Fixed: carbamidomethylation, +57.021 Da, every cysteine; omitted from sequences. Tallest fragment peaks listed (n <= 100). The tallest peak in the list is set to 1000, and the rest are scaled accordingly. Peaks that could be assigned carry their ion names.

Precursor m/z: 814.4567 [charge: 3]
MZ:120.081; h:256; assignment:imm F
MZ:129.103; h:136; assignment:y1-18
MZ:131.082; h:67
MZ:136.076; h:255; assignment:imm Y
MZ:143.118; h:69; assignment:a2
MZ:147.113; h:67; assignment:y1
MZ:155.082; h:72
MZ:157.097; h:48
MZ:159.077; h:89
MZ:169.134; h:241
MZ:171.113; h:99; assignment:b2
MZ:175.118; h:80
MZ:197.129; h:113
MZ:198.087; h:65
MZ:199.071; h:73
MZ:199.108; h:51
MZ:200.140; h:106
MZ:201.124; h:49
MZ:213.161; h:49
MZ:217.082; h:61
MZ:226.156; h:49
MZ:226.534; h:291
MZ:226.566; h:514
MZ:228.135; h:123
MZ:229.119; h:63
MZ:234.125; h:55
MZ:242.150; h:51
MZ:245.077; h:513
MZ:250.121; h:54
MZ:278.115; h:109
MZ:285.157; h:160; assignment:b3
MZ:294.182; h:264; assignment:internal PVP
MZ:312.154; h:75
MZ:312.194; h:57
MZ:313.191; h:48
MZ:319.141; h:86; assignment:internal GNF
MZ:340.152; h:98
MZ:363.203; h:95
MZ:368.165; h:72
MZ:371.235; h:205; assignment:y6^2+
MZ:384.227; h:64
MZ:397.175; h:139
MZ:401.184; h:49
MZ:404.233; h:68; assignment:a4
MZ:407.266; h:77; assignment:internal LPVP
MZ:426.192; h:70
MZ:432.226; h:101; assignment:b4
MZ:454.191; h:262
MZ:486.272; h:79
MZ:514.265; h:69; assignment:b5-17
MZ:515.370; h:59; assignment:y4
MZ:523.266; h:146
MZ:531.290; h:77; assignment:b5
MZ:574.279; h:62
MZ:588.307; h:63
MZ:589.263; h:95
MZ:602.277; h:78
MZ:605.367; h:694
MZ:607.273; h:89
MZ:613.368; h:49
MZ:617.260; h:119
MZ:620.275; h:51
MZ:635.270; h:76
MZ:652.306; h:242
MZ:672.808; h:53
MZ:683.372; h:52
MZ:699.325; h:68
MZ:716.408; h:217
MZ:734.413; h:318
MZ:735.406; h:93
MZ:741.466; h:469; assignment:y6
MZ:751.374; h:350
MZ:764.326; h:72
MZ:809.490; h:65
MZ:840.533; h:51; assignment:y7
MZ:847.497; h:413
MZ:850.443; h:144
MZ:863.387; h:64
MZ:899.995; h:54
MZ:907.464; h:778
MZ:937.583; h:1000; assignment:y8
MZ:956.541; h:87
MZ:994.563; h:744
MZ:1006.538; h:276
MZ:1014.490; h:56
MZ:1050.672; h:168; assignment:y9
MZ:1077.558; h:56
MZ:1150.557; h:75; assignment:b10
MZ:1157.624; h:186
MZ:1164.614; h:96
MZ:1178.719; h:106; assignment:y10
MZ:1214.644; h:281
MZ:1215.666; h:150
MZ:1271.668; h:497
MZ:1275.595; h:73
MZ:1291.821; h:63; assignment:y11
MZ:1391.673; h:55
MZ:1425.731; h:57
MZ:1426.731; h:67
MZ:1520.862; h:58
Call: LGNFVLNYNDLQLPVPEIVRK
ID confidence: 99%
Theoretical neutral mass: 2440.3478 Da
Bond coverage: 12 of 20
Taxon: Fervidobacterium pennivorans
Measured neutral mass: 2440.348 Da
Residues whose order the peaks leave open: L1-G2, L6-D10, P16-E17, I18-R20

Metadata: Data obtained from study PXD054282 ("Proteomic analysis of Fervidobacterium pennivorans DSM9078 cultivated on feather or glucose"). The biological source of the sample is Fervidobacterium pennivorans DSM 9078. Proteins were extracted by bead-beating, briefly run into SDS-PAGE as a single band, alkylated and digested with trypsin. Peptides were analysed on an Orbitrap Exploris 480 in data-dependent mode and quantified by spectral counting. Recorded for this sample: strain: DSM 9078; genome: CP003260. Digestion protease: trypsin. These spectra were measured on Orbitrap Exploris 480.